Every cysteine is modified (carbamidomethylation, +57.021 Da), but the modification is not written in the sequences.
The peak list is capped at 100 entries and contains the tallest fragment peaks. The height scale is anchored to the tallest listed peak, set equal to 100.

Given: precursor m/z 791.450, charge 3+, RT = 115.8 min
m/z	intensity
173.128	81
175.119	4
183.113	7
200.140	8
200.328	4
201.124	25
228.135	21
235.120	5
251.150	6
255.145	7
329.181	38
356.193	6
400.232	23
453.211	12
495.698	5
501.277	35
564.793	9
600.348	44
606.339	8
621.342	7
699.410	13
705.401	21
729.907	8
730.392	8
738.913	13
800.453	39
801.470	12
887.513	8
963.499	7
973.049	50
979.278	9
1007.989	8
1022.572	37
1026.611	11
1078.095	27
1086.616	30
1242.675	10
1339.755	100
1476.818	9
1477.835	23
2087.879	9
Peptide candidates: {"TVQVGNAILHPTDIITVVTGAPR": "99%"}
Modifications: none
Monoisotopic mass: 2371.3223 Da
Intensity explained: 82%
Protein's organism: Mus musculus
Order not fixed by the main ion series: T1-V2, G5-N6, A7-L9, P11-D13, G20-P22
Assigned peaks: {"y1": 175.119, "y4": 400.232, "y5": 501.277, "y6": 600.348, "y7": 699.410, "y8": 800.453, "y10": 1026.611, "y13": 1339.755, "y14": 1476.818, "y14(2+)": 738.913, "y17(2+)": 887.513, "y19(2+)": 973.049, "y20(2+)": 1022.572, "y21(2+)": 1086.616, "b2": 201.124, "b3": 329.181, "b14(2+)": 730.392, "y2-17": 255.145, "y14-18(2+)": 729.907, "y21-17(2+)": 1078.095, "b2-18": 183.113, "a2": 173.128, "VQ-28 internal": 200.140, "VQ internal": 228.135, "HP internal": 235.120, "LH internal": 251.150, "GNAI internal": 356.193}

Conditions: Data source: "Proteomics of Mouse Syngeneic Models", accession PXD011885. Sampled organism(s): Mus musculus. The sample: strain: 4T1; tumor type: breast cancer; extract: membrane-enriched fraction. Digested with trypsin. Peptides were fragmented with HCD and the spectra were recorded on Q Exactive.